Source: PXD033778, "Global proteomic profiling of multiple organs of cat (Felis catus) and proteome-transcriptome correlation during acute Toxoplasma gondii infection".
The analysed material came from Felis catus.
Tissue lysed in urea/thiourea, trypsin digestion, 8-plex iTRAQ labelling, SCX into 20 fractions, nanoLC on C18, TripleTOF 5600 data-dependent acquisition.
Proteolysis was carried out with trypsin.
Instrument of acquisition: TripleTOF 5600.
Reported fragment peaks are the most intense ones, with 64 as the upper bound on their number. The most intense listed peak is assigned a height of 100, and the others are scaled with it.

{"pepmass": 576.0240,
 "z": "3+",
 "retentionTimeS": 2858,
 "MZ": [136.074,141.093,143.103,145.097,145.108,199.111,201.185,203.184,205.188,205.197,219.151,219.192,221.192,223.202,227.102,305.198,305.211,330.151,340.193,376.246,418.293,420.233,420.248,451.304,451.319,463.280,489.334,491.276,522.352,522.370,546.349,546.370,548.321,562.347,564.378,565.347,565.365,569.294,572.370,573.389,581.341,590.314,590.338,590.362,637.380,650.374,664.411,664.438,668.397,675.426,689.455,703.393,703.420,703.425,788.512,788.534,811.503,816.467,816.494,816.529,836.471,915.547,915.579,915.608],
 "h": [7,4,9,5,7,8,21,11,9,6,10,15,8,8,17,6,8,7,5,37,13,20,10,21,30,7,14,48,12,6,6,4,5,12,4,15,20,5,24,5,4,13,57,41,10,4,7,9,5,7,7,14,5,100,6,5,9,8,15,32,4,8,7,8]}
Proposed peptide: [iTRAQ8plex]-DAVLLVFVNK[iTRAQ8plex]
Confidence in the match: 99%
Modified residues: an iTRAQ 8-plex tag on the N-terminus and an iTRAQ 8-plex tag on K10
Precursor error: -8.6 ppm
Explained intensity: 42%
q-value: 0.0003
Protein match: ADP-ribosylation factor (LOC101089059, A0ABI7Y398)
Position in protein: 118-127
Species: Felis catus
Measured neutral mass: 1725.050 Da
Fragment assignments:
305.211,cleaved tag
420.233,b1
451.319,y1
463.280,a2
491.276,b2
562.347,a3
565.365,y2
590.338,b3
664.438,y3
703.425,b4
788.512,a5
811.503,y4
816.529,b5
915.579,b6